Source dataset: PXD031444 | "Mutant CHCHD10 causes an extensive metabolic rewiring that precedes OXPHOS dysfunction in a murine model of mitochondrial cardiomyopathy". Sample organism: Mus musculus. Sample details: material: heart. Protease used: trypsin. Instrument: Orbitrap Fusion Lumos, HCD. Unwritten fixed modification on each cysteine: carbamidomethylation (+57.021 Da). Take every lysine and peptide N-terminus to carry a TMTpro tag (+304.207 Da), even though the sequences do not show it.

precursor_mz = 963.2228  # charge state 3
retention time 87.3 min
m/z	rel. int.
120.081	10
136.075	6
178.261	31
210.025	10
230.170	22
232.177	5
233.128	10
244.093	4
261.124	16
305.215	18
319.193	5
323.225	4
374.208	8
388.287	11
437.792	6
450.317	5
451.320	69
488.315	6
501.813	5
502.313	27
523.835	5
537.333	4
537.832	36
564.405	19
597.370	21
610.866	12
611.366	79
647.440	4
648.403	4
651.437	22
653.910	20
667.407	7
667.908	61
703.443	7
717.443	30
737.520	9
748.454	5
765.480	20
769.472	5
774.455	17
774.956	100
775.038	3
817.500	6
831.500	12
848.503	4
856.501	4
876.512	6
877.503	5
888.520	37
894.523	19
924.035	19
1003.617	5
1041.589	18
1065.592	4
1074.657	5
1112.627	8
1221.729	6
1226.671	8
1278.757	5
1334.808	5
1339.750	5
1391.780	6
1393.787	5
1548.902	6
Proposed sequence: KHEAFLVDLNAFENSIK, almost certain
Modified residues: only the fixed ones | Error: +1.4 ppm | Explained intensity: 71% | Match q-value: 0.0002 | Protein: Spectrin alpha chain, erythrocytic 1 (Spta1, P08032) | Location: 938-954 | Species: Mus musculus
Annotated peaks: F immonium = 120.081 | int. EN = 244.093 | tag ion = 305.215 | b2²⁺ = 437.792 | y1 = 451.320 | b3²⁺ = 502.313 | b4²⁺ = 537.832 | y2 = 564.405 | b5²⁺ = 611.366 | y3 = 651.437 | b6²⁺ = 667.908 | b7²⁺ = 717.443 | b1 = 737.520 | y4-NH3 = 748.454 | y4 = 765.480 | b8²⁺ = 774.956 | b9²⁺ = 831.500 | y5-H2O = 876.512 | y5-NH3 = 877.503 | b10²⁺ = 888.520 | y5 = 894.523 | b11²⁺ = 924.035 | b3 = 1003.617 | y6 = 1041.589 | b4 = 1074.657 | y7 = 1112.627 | b5 = 1221.729 | y8 = 1226.671 | b6 = 1334.808 | y9 = 1339.750 | b8 = 1548.902